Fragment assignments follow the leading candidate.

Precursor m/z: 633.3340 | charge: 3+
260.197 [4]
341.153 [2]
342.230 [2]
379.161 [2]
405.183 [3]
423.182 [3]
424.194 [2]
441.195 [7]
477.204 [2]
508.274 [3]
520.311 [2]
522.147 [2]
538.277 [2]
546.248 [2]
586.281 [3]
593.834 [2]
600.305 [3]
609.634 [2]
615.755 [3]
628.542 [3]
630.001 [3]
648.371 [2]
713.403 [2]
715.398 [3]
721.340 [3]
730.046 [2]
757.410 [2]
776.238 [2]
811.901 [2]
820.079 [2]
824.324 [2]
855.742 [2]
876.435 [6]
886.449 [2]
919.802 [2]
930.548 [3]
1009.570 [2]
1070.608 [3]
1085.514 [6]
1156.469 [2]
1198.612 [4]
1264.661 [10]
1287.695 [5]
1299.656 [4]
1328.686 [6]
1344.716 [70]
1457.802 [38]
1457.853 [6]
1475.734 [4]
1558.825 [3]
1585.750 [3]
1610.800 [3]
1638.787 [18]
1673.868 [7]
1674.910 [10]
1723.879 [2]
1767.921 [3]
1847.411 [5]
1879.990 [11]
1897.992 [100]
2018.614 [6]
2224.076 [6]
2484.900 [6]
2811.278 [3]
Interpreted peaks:
  260.20 y2
  423.18 b4-18
  441.20 b4
  876.44 b16^2
  930.55 y8
  1287.70 y11
  1344.72 y12
  1457.80 y13
  1558.83 y14
  1610.80 a15
  1638.79 b15
  1673.87 y15
  1897.99 p
Top candidate: (-17.03)-QLDTLGNDKGRLQSELK
Confidence: 99%
Alternatives: -
Mass error: -5.4 ppm
Backbone bonds with an ion: 8 of 16
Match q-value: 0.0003

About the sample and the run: The sample under study is from Homo sapiens. Sample conditions: material: esophageal biopsy. The peptides come from proteins digested with trypsin. Instrument = timsTOF Pro 2.